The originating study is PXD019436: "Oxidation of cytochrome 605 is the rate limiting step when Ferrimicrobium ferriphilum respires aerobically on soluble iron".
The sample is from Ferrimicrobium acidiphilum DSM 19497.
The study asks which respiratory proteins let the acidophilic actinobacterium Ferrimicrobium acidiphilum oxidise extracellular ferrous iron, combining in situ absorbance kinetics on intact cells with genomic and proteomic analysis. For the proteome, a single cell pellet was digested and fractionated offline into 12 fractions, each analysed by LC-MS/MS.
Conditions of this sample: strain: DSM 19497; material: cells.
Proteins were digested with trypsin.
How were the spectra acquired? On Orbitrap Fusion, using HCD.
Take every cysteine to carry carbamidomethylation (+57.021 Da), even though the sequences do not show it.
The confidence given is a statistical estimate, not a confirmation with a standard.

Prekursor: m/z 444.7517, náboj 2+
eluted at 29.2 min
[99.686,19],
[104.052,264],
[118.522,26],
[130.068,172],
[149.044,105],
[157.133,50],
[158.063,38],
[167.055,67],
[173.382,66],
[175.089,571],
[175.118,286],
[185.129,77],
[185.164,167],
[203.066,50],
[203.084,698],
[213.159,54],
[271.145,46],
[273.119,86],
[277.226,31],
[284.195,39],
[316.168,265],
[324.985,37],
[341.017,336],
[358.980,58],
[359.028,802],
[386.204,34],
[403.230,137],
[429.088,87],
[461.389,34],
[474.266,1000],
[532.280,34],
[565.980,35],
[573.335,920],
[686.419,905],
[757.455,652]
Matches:
1) MALVALDR (confidence 0.99)
Modifications: none; Molecular formula: C38H69N11O11S; Theoretical neutral mass: 887.4899 Da; Matched intensity: 75%; Backbone bonds with an ion: 6 of 7; Protein: DNA polymerase I (polA, A0A0D8FRM4); Measured neutral mass: 887.489 Da
Fragment ions:
- 175.118: y1
- 403.230: y3
- 474.266: y4
- 573.335: y5
- 686.419: y6
- 757.455: y7
- 203.084: b2
- 316.168: b3
- 273.119: y2-NH3
- 386.204: y3-NH3
- 175.089: a2
- 157.133: int(AL-CO)
- 185.129: int(AL)
- 185.164: int(LV-CO)
- 213.159: int(LV)
- 284.195: int(ALV)
- 104.052: imm(M)